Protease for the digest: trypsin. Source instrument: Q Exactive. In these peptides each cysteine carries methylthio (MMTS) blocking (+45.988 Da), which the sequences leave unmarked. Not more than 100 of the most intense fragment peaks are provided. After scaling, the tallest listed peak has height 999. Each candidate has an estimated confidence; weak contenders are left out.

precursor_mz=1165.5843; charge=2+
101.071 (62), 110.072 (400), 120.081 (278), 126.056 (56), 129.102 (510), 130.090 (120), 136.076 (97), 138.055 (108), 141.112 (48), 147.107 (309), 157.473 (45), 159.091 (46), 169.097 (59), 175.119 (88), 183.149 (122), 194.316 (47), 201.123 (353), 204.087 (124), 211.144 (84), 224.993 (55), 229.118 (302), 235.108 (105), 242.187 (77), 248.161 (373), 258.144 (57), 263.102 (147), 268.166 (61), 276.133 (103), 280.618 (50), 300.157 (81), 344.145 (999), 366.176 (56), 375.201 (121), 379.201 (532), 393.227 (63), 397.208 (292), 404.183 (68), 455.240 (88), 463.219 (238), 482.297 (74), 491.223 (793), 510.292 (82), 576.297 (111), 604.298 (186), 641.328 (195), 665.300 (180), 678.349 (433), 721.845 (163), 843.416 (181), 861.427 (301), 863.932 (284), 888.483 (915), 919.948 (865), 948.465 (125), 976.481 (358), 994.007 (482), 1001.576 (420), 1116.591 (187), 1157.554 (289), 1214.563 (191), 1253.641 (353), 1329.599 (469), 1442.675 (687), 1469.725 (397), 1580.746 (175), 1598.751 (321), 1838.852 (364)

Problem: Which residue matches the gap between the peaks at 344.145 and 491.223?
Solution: The spacing of 147.078 matches phenylalanine (F), whose residue mass is 147.068.

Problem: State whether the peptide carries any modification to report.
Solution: Nope.

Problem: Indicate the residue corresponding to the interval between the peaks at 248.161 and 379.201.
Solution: The separation is 131.040, consistent with methionine (M) at residue mass 131.040.

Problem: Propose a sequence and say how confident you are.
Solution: DIDFLKESEHDLPLGEIMTK
Conf.: 0.99
Runners-up: none in contention

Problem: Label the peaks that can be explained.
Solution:
| m/z | ion |
|---|---|
| 110.072 | H immonium |
| 120.081 | F immonium |
| 129.102 | y(1)-H2O |
| 183.149 | int. LP-CO |
| 201.123 | a(2) |
| 211.144 | int. LP |
| 229.118 | b(2) |
| 235.108 | int. DF-CO |
| 242.187 | int. LK |
| 248.161 | y(2) |
| 258.144 | int. KE |
| 263.102 | int. DF |
| 268.166 | int. PLG |
| 300.157 | int. LGE |
| 344.145 | b(3) |
| 366.176 | int. HDL |
| 379.201 | y(3) |
| 397.208 | int. PLGE |
| 463.219 | a(4) |
| 491.223 | b(4) |
| 510.292 | int. PLGEI |
| 604.298 | b(5) |
| 641.328 | int. PLGEIM |
| 665.300 | b(11) 2+ |
| 678.349 | y(6) |
| 721.845 | b(12) 2+ |
| 843.416 | b(7)-H2O |
| 861.427 | b(7) |
| 863.932 | y(15) 2+ |
| 888.483 | y(8) |
| 919.948 | b(16) 2+ |
| 948.465 | b(8) |
| 976.481 | b(17) 2+ |
| 994.007 | y(17) 2+ |
| 1001.576 | y(9) |
| 1116.591 | y(10) |
| 1214.563 | b(10) |
| 1253.641 | y(11) |
| 1329.599 | b(11) |
| 1442.675 | b(12) |
| 1469.725 | y(13) |
| 1580.746 | y(14)-H2O |
| 1598.751 | y(14) |
| 1838.852 | b(16) |

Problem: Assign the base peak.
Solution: The peak at m/z 344.145 is b(3): the first 3 residues (DID), charge 1+.

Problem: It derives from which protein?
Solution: Inosine-5'-monophosphate dehydrogenase (IMPDH2, A0A1D5PSI2), residues 162 to 181 (not unique: other genes encoding it, 1).

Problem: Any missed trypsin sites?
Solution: 1 in total, after K6.